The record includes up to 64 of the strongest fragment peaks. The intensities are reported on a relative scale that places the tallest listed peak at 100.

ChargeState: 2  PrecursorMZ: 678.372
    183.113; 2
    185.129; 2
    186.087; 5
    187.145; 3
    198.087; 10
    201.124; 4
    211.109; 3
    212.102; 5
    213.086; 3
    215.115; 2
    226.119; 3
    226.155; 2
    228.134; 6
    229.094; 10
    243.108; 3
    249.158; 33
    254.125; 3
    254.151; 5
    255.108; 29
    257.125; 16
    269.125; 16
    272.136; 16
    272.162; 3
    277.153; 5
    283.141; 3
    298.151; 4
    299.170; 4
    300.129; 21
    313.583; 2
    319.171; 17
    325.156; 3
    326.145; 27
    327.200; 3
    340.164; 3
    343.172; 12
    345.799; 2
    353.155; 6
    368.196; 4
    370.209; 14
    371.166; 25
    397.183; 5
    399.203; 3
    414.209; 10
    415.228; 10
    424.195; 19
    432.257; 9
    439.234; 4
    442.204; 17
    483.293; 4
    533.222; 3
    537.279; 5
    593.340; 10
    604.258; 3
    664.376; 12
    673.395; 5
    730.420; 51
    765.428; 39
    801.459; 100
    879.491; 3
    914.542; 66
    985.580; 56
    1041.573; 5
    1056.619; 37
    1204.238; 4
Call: GGGGAAAIAGQILGSR, secure
Calculated monoisotopic mass: 1354.7317 Da; Bonds covered: 9 of 15; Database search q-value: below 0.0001; From protein: EF-hand domain-containing protein (LMXM_28_0710, E9AZN3); Taxon: Leishmania mexicana
Marked peaks:
y3 +GSR	319.171
y4 +L	432.257
y6 +QI	673.395
y7 +G	730.420
y8 +A	801.459
y9 +I	914.542
y10 +A	985.580
y11 +A	1056.619
b4	229.094
b5 +A	300.129
b6 +A	371.166
b7 +A	442.204
y4-NH3	415.228
b6-H2O	353.155
b7-H2O	424.195
b8-H2O	537.279
a5	272.136
a6	343.172
a7	414.209
int AI	185.129
int GQ	186.087
int GGGA	243.108
int AGQ	257.125
int GQI	299.170
int AAAI	327.200
int IAGQ	370.209

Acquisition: Species: Leishmania mexicana MHOM/GT/2001/U1103. Experimental condition: strain: MHOM/GT/2001/U1103 Cas9 T7; material: flagellar skeletons (axonemes) of promastigotes; genotype: parental (Cas9 T7); extract: detergent- and salt-insoluble flagellar skeleton fraction. The protease here was trypsin. Instrument used: Q Exactive. Fragmentation used: HCD.